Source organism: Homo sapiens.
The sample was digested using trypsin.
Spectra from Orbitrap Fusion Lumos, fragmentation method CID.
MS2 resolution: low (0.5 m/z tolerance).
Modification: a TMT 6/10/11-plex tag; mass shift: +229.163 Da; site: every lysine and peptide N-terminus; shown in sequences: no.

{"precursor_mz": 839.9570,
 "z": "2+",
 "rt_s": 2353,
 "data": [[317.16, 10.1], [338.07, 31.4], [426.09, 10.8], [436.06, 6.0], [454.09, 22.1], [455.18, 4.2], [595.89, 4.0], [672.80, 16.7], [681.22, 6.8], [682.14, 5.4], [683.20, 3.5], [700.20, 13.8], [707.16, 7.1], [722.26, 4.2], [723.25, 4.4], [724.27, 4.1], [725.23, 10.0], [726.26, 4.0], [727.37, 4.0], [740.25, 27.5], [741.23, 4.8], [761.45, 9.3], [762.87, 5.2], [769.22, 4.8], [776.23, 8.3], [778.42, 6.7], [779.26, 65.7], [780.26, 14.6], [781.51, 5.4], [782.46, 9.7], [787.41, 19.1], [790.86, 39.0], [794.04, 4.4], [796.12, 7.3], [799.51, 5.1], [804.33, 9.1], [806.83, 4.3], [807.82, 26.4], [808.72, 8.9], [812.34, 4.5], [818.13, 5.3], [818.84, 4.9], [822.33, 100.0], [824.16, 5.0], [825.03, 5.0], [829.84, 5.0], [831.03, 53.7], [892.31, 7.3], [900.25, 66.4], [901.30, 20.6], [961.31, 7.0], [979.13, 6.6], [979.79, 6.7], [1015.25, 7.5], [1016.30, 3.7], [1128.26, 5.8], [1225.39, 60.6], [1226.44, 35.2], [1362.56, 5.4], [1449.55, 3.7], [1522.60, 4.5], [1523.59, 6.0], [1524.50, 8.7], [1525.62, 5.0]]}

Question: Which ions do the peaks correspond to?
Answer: 700.20 (y6); 787.41 (y7); 900.25 (y8); 1015.25 (y9); 1225.39 (y11); 1362.56 (y12); 317.16 (b1); 454.09 (b2); 779.26 (b5); 892.31 (b6); 769.22 (y7-H2O); 672.80 (y12-H2O^2); 436.06 (b2-H2O); 761.45 (b5-H2O); 961.31 (b7-H2O); 426.09 (a2); 831.03 (precursor-H2O^2); 455.18 (b2 isotope); 780.26 (b5 isotope); 901.30 (y8 isotope); 1016.30 (y9 isotope); 1226.44 (y11 isotope)

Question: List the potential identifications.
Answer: SHPLDLSPNVQSR
ID confidence: 0.99